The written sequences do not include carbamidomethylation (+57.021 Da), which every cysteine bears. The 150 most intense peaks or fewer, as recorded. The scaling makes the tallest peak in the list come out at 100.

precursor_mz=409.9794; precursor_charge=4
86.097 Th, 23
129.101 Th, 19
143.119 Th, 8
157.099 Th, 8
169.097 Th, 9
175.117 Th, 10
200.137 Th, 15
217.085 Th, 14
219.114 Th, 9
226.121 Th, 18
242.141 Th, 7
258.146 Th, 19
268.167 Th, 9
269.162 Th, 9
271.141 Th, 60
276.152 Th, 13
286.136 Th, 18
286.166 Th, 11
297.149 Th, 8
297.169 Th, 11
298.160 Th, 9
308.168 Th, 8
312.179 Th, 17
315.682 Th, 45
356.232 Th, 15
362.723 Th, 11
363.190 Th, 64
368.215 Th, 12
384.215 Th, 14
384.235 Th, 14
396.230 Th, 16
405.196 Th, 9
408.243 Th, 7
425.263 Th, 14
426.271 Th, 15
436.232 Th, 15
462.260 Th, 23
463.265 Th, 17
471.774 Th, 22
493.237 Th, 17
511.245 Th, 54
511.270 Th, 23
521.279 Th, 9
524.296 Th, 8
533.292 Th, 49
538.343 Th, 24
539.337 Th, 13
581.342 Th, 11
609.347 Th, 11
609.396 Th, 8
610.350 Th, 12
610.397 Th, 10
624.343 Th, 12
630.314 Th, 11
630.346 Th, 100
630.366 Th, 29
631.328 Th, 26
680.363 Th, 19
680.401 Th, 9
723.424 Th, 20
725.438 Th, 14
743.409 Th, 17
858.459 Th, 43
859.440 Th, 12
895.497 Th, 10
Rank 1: GVNLPGAAVDLPAVSEK
How sure: near certain
Close rivals: nothing close
Formula: C72H121N19O24
Calculated mass: 1635.8832 Da
Cleavages seen: 10 of 16
Protein match: Pyruvate kinase PKM (PKM, P14618)
Location: 208-224
Precursor neutral mass: 1635.888 Da
Marked peaks:
- immonium L/I, 86.097
- a2, 129.101
- b2, 157.099
- internal PA, 169.097
- internal PGA, 226.121
- y2-H2O, 258.146
- internal LPG, 268.167
- b3, 271.141
- y2, 276.152
- y6^2, 315.682
- y3, 363.190
- y4, 462.260
- b6-NH3, 521.279
- y5, 533.292
- a7, 581.342
- b7, 609.347
- y6, 630.346
- b8, 680.363
- y8, 858.459

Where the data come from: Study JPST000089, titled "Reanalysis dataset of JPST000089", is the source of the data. The sample originates from Homo sapiens. Recorded for this sample: strain: TIG-120; material: dermal fibroblast cells. Protease: trypsin. These spectra were measured on TripleTOF 5600.